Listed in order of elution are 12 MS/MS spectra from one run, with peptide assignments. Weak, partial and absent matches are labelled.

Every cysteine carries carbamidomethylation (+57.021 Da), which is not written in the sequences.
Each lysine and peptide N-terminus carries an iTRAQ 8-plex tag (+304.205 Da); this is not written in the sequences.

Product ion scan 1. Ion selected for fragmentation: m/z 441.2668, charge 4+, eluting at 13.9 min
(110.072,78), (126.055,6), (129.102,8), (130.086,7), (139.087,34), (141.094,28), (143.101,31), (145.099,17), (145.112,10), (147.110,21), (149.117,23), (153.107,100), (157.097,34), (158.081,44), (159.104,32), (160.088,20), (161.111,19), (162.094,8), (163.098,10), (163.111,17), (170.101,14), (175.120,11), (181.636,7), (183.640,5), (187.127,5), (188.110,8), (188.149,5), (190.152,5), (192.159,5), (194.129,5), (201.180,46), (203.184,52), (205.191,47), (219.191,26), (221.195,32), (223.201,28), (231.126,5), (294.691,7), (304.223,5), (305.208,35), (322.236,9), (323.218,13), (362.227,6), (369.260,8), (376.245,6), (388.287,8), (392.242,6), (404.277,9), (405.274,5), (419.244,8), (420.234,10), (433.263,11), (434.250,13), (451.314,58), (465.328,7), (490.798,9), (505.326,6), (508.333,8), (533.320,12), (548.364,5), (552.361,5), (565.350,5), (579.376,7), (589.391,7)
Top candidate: unknown

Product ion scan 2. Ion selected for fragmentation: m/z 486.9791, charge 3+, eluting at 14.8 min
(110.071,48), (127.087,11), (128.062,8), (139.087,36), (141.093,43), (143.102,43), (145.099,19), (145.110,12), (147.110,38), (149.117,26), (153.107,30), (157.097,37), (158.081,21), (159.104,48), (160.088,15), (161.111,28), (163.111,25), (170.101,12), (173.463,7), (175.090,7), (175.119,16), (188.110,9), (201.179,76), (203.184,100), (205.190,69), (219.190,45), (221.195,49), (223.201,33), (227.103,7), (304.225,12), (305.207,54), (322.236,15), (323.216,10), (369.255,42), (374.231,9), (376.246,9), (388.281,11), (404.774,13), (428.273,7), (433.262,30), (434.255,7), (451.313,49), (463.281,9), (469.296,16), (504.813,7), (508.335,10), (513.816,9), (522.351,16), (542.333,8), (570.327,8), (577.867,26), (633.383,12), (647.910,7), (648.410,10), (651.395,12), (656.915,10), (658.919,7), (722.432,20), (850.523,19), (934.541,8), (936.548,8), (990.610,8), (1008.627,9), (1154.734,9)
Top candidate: no reliable match

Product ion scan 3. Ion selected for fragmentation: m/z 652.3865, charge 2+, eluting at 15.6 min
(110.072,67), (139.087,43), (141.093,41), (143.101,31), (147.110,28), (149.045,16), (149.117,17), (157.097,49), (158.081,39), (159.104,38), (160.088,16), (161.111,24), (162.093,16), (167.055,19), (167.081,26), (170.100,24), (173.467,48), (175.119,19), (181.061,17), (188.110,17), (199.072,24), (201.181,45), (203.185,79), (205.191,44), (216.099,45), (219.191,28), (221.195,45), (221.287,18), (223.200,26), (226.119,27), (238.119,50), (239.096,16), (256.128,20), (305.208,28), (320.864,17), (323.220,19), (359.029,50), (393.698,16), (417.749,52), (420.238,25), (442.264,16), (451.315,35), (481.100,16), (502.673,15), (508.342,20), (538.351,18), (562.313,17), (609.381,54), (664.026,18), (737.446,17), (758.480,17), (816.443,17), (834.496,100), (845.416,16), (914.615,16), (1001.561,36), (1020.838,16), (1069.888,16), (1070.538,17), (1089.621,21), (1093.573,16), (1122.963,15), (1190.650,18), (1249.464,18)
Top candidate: no reliable match

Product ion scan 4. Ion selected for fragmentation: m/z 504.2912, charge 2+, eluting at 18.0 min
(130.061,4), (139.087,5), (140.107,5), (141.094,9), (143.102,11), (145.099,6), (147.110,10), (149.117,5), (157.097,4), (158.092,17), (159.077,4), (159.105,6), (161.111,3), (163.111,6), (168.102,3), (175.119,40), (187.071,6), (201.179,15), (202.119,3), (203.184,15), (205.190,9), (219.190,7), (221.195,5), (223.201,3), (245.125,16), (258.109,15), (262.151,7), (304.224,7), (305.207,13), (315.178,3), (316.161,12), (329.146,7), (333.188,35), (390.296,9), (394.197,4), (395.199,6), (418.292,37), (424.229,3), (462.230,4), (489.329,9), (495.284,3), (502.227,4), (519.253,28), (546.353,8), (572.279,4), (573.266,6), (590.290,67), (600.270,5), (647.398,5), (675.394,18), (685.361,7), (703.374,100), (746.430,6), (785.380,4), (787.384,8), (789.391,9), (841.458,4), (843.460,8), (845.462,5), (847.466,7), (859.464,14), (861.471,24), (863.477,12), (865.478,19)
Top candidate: IAGEASR
How sure: 0.85
Alternative assignments: -
Fragment assignments:
m/z 175.119: y1+
m/z 262.151: y2+
m/z 333.188: y3+
m/z 462.230: y4+
m/z 519.253: y5+
m/z 590.290: y6+
m/z 418.292: b1+
m/z 489.329: b2+
m/z 546.353: b3+
m/z 675.394: b4+
m/z 746.430: b5+
m/z 158.092: y1-NH3+
m/z 245.125: y2-NH3+
m/z 315.178: y3-H2O+
m/z 316.161: y3-NH3+
m/z 502.227: y5-NH3+
m/z 572.279: y6-H2O+
m/z 573.266: y6-NH3+
m/z 390.296: a1+
m/z 495.284: parent-H2O++
m/z 159.077: internal AS
m/z 187.071: internal GE
m/z 258.109: internal AGE
m/z 329.146: internal AGEA

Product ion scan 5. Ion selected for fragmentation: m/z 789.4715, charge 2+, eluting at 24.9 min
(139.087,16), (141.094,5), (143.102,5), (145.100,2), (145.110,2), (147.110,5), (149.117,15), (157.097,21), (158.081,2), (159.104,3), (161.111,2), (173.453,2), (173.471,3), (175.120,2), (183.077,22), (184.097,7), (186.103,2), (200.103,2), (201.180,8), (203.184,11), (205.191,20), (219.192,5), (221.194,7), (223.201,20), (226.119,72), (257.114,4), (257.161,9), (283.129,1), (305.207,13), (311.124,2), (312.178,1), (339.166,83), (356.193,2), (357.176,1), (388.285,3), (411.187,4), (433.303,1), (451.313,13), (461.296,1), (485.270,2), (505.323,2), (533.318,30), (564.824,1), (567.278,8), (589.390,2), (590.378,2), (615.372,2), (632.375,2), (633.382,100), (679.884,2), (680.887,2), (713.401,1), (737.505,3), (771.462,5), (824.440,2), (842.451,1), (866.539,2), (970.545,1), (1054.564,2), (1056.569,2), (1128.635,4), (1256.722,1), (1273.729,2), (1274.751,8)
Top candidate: unknown

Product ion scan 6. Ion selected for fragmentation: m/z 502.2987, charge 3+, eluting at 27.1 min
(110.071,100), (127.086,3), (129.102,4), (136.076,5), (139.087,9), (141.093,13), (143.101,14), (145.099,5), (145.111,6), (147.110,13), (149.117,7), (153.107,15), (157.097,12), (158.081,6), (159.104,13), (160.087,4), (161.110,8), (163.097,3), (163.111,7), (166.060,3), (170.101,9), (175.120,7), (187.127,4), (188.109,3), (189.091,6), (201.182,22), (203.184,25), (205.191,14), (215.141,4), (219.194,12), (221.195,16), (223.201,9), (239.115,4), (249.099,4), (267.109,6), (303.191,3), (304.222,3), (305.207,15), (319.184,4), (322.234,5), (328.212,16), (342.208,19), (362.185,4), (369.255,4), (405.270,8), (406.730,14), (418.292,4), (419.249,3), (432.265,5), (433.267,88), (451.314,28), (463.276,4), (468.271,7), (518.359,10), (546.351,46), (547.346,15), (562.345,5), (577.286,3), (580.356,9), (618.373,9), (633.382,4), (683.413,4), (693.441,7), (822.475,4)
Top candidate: QIHELEK
How sure: 0.85
Alternative assignments: -
Fragment assignments:
m/z 451.314: y1+
m/z 580.356: y2+
m/z 693.441: y3+
m/z 822.475: y4+
m/z 433.267: b1+
m/z 546.351: b2+
m/z 683.413: b3+
m/z 342.208: b3++
m/z 406.730: b4++
m/z 463.276: b5++
m/z 562.345: y2-H2O+
m/z 405.270: a1+
m/z 518.359: a2+
m/z 110.071: imm. H

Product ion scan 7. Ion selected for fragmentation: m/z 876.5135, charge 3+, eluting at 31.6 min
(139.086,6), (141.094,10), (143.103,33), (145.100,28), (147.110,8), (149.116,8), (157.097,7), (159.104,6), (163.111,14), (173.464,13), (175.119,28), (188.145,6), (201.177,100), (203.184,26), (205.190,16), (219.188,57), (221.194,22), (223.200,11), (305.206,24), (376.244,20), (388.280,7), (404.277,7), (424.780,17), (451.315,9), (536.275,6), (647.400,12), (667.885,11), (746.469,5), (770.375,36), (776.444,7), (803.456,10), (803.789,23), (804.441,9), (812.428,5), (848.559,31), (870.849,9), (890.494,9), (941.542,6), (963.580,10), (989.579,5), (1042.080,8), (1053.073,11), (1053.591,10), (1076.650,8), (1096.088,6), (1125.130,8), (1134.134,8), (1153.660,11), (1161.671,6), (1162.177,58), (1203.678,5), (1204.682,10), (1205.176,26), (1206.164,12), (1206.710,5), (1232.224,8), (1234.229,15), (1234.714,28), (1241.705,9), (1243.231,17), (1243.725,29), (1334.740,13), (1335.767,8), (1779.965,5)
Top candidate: no confident match

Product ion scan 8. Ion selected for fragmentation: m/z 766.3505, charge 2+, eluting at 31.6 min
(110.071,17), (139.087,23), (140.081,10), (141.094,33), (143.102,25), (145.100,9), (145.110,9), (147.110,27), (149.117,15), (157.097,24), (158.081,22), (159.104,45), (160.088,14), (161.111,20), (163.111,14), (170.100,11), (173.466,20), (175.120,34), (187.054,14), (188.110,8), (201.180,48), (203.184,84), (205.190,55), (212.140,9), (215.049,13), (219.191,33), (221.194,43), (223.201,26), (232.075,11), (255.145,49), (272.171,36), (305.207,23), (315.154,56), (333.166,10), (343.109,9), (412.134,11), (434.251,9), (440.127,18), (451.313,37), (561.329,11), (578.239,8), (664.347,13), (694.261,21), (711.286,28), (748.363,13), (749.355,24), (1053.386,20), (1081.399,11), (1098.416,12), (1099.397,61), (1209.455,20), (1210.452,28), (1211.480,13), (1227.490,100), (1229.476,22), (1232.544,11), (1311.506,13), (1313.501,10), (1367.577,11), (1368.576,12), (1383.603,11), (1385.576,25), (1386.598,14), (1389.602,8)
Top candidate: unassigned

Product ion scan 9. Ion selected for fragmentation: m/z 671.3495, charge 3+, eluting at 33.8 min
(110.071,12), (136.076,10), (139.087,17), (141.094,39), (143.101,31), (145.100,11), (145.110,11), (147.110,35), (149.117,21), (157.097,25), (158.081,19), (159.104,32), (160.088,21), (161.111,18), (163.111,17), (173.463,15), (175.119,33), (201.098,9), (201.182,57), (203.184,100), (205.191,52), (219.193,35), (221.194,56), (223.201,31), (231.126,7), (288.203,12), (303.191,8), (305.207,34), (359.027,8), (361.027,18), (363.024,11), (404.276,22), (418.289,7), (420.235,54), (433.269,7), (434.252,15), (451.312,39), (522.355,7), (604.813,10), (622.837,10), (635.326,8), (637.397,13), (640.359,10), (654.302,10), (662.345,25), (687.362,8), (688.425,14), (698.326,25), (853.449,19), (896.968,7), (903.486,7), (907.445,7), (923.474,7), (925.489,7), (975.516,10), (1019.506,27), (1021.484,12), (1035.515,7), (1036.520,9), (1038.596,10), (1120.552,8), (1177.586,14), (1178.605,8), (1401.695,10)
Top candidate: no reliable match

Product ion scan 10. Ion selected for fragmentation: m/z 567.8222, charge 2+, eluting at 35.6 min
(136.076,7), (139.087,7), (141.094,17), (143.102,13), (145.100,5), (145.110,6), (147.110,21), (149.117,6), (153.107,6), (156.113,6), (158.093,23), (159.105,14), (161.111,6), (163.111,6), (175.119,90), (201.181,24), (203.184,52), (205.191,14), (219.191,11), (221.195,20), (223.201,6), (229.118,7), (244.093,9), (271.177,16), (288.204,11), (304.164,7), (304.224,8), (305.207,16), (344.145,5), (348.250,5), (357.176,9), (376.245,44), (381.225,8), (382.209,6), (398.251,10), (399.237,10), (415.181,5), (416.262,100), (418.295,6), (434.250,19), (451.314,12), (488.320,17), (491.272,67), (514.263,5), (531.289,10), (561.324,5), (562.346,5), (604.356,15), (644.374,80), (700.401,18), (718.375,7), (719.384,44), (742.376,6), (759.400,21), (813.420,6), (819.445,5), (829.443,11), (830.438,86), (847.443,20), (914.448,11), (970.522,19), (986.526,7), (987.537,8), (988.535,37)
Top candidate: ADLDQLR
How sure: 0.90
Alternative assignments: -
Fragment assignments:
m/z 175.119: y1+
m/z 288.204: y2+
m/z 416.262: y3+
m/z 531.289: y4+
m/z 644.374: y5+
m/z 759.400: y6+
m/z 491.272: b2+
m/z 604.356: b3+
m/z 719.384: b4+
m/z 847.443: b5+
m/z 158.093: y1-NH3+
m/z 271.177: y2-NH3+
m/z 398.251: y3-H2O+
m/z 399.237: y3-NH3+
m/z 514.263: y4-NH3+
m/z 742.376: y6-NH3+
m/z 829.443: b5-H2O+
m/z 229.118: internal DL
m/z 244.093: internal DQ
m/z 344.145: internal DLD
m/z 357.176: internal LDQ

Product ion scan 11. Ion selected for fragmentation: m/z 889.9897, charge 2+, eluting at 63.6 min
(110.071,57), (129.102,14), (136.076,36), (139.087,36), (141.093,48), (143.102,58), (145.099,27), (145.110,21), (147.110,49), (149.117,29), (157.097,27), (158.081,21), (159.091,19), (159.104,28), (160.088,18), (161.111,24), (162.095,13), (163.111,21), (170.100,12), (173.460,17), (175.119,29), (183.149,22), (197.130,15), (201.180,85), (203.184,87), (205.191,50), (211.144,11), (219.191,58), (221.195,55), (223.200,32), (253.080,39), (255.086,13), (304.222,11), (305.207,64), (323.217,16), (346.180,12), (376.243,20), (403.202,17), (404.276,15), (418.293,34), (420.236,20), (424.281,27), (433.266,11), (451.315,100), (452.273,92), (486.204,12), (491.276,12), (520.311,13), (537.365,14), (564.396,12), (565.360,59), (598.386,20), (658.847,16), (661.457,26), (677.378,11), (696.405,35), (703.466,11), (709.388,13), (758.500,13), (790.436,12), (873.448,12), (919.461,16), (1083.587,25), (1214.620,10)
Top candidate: FIMPICDFK
How sure: 0.70
Alternative assignments: -
Fragment assignments:
m/z 451.315: y1+
m/z 598.386: y2+
m/z 873.448: y4+
m/z 1083.587: y6+
m/z 1214.620: y7+
m/z 452.273: b1+
m/z 565.360: b2+
m/z 696.405: b3+
m/z 424.281: a1+
m/z 537.365: a2+
m/z 486.204: internal PICD

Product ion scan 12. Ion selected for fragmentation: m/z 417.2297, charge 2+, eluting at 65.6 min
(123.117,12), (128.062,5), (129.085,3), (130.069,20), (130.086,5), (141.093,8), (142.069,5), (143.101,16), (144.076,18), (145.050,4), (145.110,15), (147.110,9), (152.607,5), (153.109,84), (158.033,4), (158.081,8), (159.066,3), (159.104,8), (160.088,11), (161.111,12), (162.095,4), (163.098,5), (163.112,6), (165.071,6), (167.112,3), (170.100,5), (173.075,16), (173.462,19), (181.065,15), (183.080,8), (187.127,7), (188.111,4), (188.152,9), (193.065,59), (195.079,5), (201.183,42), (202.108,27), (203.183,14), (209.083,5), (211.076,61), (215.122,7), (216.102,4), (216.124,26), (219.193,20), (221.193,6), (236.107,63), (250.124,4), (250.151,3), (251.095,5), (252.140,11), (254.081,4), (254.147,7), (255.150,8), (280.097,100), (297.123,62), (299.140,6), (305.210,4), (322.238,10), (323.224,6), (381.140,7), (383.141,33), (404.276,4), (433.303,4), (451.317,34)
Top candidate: no confident match

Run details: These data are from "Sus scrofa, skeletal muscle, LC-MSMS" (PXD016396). Origin (species): Sus scrofa domesticus. Conditions of this sample: run type: fraction series; strain: Duroc x Landrace x Large White crossbred; material: longissimus dorsi skeletal muscle; multiplexed diets: control (1.31% lysine), lysine deficiency (0.83% lysine), lysine rescue, pooled reference; fraction: 8. Digestion: trypsin. Instrument: Orbitrap Fusion (fragmentation by HCD).